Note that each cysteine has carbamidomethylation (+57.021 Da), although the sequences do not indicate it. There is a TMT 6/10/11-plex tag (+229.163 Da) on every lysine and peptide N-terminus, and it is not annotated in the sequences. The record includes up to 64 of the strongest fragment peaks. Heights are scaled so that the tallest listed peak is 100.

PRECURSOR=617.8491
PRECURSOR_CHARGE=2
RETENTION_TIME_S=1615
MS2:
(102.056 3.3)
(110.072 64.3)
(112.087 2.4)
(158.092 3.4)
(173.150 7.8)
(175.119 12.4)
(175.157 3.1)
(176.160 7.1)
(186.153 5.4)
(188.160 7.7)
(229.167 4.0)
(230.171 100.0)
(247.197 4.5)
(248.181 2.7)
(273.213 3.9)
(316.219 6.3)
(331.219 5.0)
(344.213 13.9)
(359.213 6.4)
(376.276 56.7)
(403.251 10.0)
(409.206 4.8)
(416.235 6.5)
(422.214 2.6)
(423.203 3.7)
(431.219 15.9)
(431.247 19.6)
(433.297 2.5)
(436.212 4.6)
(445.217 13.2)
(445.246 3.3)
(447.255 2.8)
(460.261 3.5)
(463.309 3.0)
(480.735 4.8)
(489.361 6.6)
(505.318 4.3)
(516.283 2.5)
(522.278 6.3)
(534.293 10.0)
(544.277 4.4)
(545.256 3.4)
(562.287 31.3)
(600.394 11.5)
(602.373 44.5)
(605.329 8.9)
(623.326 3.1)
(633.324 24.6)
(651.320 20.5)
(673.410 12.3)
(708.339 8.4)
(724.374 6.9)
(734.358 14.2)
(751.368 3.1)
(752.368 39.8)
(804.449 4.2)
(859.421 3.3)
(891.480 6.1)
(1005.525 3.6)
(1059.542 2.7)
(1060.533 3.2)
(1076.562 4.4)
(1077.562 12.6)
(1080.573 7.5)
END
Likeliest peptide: NSMAPEK
Chance of being right: 99%
Also possible: n/a
Molecular formula: C47[13C]8H93N11[15N]2O16S; Theoretical neutral mass: 1233.6793 Da; Precursor error: +3.5 ppm; Matched intensity: 50%; Precursor neutral mass: 1233.684 Da; Order not shown by the fragments: none
Assigned peaks: 376.276 y1, 505.318 y2, 602.373 y3, 673.410 y4, 804.449 y5, 891.480 y6, 344.213 b1, 431.247 b2, 562.287 b3, 633.324 b4, 859.421 b6, 544.277 b3-H2O, 545.256 b3-NH3, 316.219 a1, 403.251 a2, 534.293 a3, 605.329 a4, 102.056 imm(E), 230.171 tag ion

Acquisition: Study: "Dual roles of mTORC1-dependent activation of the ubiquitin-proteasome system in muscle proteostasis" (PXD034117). The biological source of the sample is Mus musculus. Experimental condition: material: skeletal muscle. Protease used: trypsin. The mass spectrometer was Q Exactive HF.